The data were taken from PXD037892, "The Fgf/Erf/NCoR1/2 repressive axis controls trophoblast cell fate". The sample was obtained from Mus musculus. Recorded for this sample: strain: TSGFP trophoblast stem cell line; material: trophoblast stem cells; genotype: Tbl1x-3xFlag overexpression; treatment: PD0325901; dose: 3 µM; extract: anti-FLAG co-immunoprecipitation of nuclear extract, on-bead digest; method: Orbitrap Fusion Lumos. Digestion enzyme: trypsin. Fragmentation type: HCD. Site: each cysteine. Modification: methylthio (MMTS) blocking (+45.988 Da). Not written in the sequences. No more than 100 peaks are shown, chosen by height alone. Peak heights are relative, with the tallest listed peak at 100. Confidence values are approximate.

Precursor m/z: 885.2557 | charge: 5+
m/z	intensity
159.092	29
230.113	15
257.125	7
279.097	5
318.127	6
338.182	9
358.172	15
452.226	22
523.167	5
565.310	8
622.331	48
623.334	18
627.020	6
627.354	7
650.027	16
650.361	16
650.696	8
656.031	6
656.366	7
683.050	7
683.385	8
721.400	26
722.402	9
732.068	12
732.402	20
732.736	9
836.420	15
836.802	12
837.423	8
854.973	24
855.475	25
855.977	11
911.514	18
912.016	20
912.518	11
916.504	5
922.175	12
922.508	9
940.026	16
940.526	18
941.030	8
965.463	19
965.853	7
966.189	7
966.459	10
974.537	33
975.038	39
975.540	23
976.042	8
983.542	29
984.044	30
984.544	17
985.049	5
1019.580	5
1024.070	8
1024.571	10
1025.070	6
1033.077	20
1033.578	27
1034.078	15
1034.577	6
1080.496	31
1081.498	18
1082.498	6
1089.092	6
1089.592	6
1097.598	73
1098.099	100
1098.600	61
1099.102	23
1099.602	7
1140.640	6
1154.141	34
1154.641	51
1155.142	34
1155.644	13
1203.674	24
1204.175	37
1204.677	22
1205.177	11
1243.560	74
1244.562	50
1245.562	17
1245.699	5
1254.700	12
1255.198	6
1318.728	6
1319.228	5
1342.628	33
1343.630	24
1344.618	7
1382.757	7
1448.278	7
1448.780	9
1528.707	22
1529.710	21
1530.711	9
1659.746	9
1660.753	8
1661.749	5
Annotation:
y2: 338.182
y3: 452.226
y4: 565.310
y5: 622.331
y6: 721.400
y7: 836.420
y8: 965.463
y9: 1080.496
y10: 1243.560
y11: 1342.628
y12: 1528.707
y13: 1659.746
b14²⁺: 854.973
b15²⁺: 911.514
b16²⁺: 940.026
b16³⁺: 627.020
b17²⁺: 983.542
b17³⁺: 656.031
b18²⁺: 1033.077
b19²⁺: 1097.598
b19³⁺: 732.068
b20²⁺: 1154.141
b21²⁺: 1203.674
b17-H2O²⁺: 974.537
b18-H2O²⁺: 1024.070
internal-TQ: 230.113
internal-QQ: 257.125
internal-YD: 279.097
internal-MW: 318.127
internal-TQQ: 358.172
internal-YDED: 523.167
Imm-W: 159.092
y5 iso1: 623.334
b16³⁺ iso1: 627.354
b17³⁺ iso1: 656.366
y6 iso1: 722.402
b19³⁺ iso1: 732.402
b19³⁺ iso2: 732.736
y7 iso1: 837.423
b14²⁺ iso1: 855.475
b14²⁺ iso2: 855.977
b15²⁺ iso1: 912.016
b15²⁺ iso2: 912.518
b16²⁺ iso1: 940.526
b16²⁺ iso2: 941.030
y8 iso1: 966.459
b17-H2O²⁺ iso1: 975.038
b17-H2O²⁺ iso2: 975.540
b17-H2O²⁺ iso3: 976.042
b17²⁺ iso1: 984.044
b17²⁺ iso2: 984.544
b17²⁺ iso3: 985.049
b18-H2O²⁺ iso1: 1024.571
b18-H2O²⁺ iso2: 1025.070
b18²⁺ iso1: 1033.578
b18²⁺ iso2: 1034.078
b18²⁺ iso3: 1034.577
y9 iso1: 1081.498
y9 iso2: 1082.498
b19²⁺ iso1: 1098.099
b19²⁺ iso2: 1098.600
b19²⁺ iso3: 1099.102
b20²⁺ iso1: 1154.641
b20²⁺ iso2: 1155.142
b20²⁺ iso3: 1155.644
b21²⁺ iso1: 1204.175
b21²⁺ iso2: 1204.677
b21²⁺ iso3: 1205.177
y10 iso1: 1244.562
y10 iso2: 1245.562
y11 iso1: 1343.630
y12 iso1: 1529.710
y12 iso2: 1530.711
y13 iso1: 1660.753
y13 iso2: 1661.749
Assignment: KTQLEHILLRPDTYIGSVELVTQQMWVYDEDVGINYR
Probability correct: 0.99
Modifications: none | Matched intensity: 89% | Bond coverage: 20 of 36 | Protein match: DNA topoisomerase 2-alpha (Top2a, Q01320) | Residues: 36-72 | Taxon: Mus musculus | Neutral mass: 4421.242 Da